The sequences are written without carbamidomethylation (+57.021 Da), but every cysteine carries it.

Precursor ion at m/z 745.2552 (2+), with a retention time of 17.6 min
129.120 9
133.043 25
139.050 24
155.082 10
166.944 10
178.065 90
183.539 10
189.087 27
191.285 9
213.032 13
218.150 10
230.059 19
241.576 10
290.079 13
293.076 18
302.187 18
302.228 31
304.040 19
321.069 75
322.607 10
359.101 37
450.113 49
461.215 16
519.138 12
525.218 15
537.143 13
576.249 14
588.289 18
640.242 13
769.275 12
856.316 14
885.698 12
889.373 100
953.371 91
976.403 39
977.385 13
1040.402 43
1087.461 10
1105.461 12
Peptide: CCESPSEDCM(+15.99)AK
Estimated probability: 0.99
Precursor mass error: -2.1 ppm | Explained intensity: 54% | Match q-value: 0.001 | Order not fixed by the main ion series: S6-E7, C9-M10, A11-K12
Annotated peaks:
129.120 9 n/a
133.043 25 a_1
139.050 24 n/a
155.082 10 n/a
166.944 10 n/a
178.065 90 n/a
183.539 10 n/a
189.087 27 n/a
191.285 9 n/a
213.032 13 n/a
218.150 10 y_2
230.059 19 n/a
241.576 10 n/a
290.079 13 n/a
293.076 18 a_2
302.187 18 n/a
302.228 31 n/a
304.040 19 n/a
321.069 75 b_2
322.607 10 n/a
359.101 37 n/a
450.113 49 b_3
461.215 16 y_4-CH4SO
519.138 12 b_4-H2O
525.218 15 y_4
537.143 13 b_4
576.249 14 n/a
588.289 18 n/a
640.242 13 y_5
769.275 12 n/a
856.316 14 y_7
885.698 12 n/a
889.373 100 y_8-CH4SO
953.371 91 y_8
976.403 39 y_9-CH4SO
977.385 13 n/a
1040.402 43 y_9
1087.461 10 n/a
1105.461 12 n/a

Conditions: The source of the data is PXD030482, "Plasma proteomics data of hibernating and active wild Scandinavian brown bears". Sample: Ursus arctos arctos. Sample conditions: material: blood plasma (EDTA); extract: 50K MWCO filter permeate. Digestion enzyme: trypsin. Spectra from Q Exactive HF, fragmentation method HCD.